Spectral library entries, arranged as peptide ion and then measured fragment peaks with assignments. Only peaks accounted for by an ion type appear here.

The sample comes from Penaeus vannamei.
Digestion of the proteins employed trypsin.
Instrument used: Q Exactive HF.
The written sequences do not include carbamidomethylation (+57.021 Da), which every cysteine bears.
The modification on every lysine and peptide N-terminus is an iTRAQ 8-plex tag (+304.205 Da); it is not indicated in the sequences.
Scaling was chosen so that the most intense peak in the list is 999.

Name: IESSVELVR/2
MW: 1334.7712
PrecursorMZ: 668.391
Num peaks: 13
102.055 154 immonium E
158.093 91 y1-NH3
175.119 999 y1
387.271 253 y3
418.294 574 b1
547.333 214 b2
634.366 103 b3
702.412 98 y6
721.395 115 b4
789.446 342 y7
900.479 117 y8-H2O
918.489 792 y8
949.514 285 b6
Estimated confidence: firm